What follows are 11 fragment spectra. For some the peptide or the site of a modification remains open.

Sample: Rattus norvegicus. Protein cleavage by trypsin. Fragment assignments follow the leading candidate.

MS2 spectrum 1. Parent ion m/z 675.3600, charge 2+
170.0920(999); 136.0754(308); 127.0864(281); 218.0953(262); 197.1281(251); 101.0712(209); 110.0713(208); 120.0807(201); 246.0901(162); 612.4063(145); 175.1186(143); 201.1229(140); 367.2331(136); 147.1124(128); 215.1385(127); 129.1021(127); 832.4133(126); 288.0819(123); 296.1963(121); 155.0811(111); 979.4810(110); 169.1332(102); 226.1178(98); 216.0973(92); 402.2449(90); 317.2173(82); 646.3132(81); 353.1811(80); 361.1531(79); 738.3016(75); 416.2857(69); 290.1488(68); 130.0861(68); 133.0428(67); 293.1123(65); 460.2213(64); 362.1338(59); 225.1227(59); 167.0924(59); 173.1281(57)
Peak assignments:
129.10	y1-H2O
130.09	y1-NH3
136.08	imm(Y)
147.11	y1
218.10	a2
246.09	b2
296.20	internal PVV
317.22	y3
367.23	internal PVVA
416.29	y4
612.41	y6
Sequence: (cam)-GMYESLPVVAVK 0.35

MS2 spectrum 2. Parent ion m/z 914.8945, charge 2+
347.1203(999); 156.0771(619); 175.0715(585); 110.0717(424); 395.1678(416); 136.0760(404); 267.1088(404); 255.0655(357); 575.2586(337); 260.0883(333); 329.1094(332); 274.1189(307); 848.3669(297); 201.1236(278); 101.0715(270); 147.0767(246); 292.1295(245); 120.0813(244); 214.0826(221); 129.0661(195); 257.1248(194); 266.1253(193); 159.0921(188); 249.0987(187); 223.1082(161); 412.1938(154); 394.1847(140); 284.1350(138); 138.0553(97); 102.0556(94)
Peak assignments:
101.07	imm(Q)
110.07	imm(H)
136.08	imm(Y)
147.08	a2
156.08	y1
159.09	imm(W)
175.07	b2
214.08	b3-H2O
257.12	internal QQ
260.09	internal SGD
266.13	y2-H2O
267.11	y2-NH3
274.12	internal SW
284.14	y2
292.13	internal YQ
329.11	b4-H2O
347.12	b4
394.18	y3-H2O
395.17	y3-NH3
412.19	y3
575.26	y4
848.37	y6
Sequence: SSGDIGDSYVSWYQQH 0.90

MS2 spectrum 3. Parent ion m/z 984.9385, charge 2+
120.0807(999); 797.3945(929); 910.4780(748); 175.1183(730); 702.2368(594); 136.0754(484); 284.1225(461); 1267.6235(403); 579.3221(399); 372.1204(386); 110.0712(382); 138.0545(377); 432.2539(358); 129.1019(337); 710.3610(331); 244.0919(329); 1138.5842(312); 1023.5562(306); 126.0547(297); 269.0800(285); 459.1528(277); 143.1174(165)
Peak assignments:
120.08	imm(F)
175.12	y1
244.09	internal NE
372.12	b3
432.25	y4
459.15	b4
579.32	y5
702.24	b6
710.36	y6
797.39	y7
910.48	y8
1023.56	y9
1138.58	y10
1267.62	y11
Sequence: C(pyrocam)DLSNEEDILSMFSAVR 0.70

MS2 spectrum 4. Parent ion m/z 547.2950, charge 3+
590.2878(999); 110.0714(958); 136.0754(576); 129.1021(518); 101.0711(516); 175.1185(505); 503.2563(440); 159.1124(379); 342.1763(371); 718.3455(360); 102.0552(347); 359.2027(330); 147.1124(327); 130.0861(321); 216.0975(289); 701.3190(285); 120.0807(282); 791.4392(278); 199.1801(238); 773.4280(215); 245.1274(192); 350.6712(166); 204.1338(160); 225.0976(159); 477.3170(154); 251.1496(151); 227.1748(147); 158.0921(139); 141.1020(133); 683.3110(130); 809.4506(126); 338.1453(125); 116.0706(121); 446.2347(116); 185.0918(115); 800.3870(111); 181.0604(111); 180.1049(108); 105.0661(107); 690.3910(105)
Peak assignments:
101.07	imm(Q)
110.07	imm(H)
158.09	y1-NH3
175.12	y1
180.10	y3^2+
185.09	internal SP
199.18	a2
216.10	internal QS
225.10	internal HS
227.17	b2
251.15	internal IH
342.18	y3-NH3
350.67	y7-H2O^2+
359.20	y3
446.23	y4
477.32	b4
503.26	y5
590.29	y6
690.39	b7-H2O
701.32	y7-NH3
718.35	y7
791.44	b8-H2O
809.45	b8
Sequence: LLIHSGSTLQSGSPSR 0.75

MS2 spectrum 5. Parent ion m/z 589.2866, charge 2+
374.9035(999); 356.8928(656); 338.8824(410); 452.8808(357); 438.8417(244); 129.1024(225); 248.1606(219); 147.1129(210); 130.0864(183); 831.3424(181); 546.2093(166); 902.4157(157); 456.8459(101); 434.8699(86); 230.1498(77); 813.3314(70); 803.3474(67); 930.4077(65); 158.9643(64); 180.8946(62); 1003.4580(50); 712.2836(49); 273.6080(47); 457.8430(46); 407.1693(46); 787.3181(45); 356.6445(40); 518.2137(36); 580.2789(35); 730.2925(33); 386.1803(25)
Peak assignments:
129.10	y1-H2O
130.09	y1-NH3
147.11	y1
230.15	y2-H2O
248.16	y2
356.64	b6-H2O^2+
386.18	b3
407.17	b7-H2O^2+
518.21	a4
546.21	b4
580.28	prec-H2O^2+
712.28	b6-H2O
730.29	b6
803.35	a7
813.33	b7-H2O
831.34	b7
902.42	a8
930.41	b8
1003.46	y9-H2O
Sequence: RDNC(cam)PSTVTK 0.99

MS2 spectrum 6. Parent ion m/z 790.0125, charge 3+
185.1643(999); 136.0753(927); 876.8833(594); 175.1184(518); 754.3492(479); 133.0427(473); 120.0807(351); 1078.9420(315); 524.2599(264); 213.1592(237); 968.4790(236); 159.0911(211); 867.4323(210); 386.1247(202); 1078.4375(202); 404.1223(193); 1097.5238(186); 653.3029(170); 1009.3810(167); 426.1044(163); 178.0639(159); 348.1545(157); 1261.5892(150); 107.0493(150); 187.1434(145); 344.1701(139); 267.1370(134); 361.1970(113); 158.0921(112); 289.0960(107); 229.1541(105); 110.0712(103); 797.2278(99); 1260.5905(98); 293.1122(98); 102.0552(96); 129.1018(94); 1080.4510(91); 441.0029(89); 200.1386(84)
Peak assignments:
102.06	imm(E)
133.04	imm(C(cam))
136.08	imm(Y)
158.09	y1-NH3
159.09	imm(W)
175.12	y1
185.16	a2
213.16	b2
289.10	internal C(cam)Q
293.11	internal YE
344.17	y2-NH3
361.20	y2
426.10	internal C(cam)QD(na)
524.26	y3
653.30	y4
754.35	y5
867.43	y6
968.48	y7
1009.38	b8
1078.44	y16^2+
1078.94	y16^2+ iso1
1097.52	y8
1260.59	y9
1261.59	y9 iso1
Sequence: LVC(cam)QDPC(cam)NVYETLTEYWR with a sodium ion in place of a proton (+21.982 Da) (unlocalised) 0.90

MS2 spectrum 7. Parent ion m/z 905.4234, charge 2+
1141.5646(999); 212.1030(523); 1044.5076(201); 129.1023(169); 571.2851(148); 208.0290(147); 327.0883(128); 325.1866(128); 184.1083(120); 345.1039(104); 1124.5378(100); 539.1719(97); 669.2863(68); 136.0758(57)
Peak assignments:
184.11	internal NP-CO
212.10	internal NP
325.19	internal PNL
345.10	b3
539.17	b5-NH3
571.29	y10^2+
669.29	b6
1044.51	y9
1124.54	y10-NH3
1141.56	y10
Sequence: DDNPNLPPFQRPEAEA 0.60

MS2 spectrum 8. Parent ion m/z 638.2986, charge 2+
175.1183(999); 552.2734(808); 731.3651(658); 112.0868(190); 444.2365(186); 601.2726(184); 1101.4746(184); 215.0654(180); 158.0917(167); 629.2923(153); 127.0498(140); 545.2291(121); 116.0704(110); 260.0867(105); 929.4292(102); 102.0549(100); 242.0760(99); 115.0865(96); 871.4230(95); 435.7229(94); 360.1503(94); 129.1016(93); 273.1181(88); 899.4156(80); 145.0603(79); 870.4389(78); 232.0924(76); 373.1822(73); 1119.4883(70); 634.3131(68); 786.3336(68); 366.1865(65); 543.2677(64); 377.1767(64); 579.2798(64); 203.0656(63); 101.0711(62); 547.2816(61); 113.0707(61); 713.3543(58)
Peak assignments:
102.05	imm(E)
112.09	imm(R-NH3)
145.06	a1
158.09	y1-NH3
175.12	y1
203.07	internal SD
232.09	a2
242.08	b2-H2O
260.09	b2
273.12	y2-NH3
360.15	y3-NH3
366.19	y7^2+
373.18	internal SER
377.18	y3
435.72	y8-NH3^2+
444.24	y8^2+
543.27	y10-H2O^2+
545.23	b4
547.28	y5
552.27	y10^2+
629.29	prec-H2O^2+
634.31	y6
713.35	y7-H2O
731.37	y7
786.33	b7
870.44	y8-NH3
871.42	a8
899.42	b8
1101.47	b10
Sequence: (cam)-DSERPSGISDR 0.85 or D(cam)SERPSGISDR 0.05

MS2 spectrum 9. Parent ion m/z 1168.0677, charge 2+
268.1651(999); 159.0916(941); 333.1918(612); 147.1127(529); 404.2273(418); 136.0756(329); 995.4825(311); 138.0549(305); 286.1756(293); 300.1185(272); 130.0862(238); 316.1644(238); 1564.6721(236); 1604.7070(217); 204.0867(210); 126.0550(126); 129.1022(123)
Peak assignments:
129.10	y1-H2O
130.09	y1-NH3
136.08	imm(Y)
147.11	y1
159.09	imm(W)
268.17	b3-H2O
286.18	b3
300.12	internal PSD
316.16	y2-NH3
333.19	y2
404.23	y3
995.48	b9
Sequence: ATLVC(cam)LISDFYPSDVEVAWK with a sodium ion in place of a proton (+21.982 Da); the site is not settled 0.40

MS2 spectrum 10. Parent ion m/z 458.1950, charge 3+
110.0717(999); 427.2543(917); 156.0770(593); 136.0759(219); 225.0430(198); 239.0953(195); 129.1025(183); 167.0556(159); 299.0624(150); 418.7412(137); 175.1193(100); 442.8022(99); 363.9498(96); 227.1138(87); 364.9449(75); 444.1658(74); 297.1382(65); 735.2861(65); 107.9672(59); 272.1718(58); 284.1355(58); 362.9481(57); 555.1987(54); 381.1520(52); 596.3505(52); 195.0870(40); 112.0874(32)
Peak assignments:
110.07	imm(H)
136.08	imm(Y)
156.08	y1
195.09	internal GH
227.11	y2
284.14	y3
381.15	internal DAGH
444.17	y4
555.20	y5-NH3
735.29	y6
Sequence: KEDAGHYQC(cam)GAH 0.90

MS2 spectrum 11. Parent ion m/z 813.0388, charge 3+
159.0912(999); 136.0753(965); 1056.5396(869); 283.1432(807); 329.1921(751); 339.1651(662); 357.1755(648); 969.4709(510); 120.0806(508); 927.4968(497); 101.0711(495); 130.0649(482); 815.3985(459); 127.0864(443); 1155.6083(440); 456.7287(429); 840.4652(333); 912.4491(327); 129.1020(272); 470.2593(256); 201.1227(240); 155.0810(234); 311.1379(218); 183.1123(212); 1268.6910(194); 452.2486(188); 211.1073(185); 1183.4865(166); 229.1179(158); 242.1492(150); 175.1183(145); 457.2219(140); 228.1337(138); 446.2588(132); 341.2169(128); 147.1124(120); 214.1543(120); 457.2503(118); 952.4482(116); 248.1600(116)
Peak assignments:
120.08	imm(F)
129.10	y1-H2O
136.08	imm(Y)
147.11	y1
159.09	imm(W)
248.16	y2
283.14	a2
311.14	b2
456.73	y9^2+
815.40	y8
912.45	y9
952.45	y10-NH3
969.47	y10
1183.49	b10
Sequence: YFEN(deam)GKDVNDWVGPPNNNGATK 0.60 or YFENGKDVN(deam)DWVGPPNNNGATK 0.20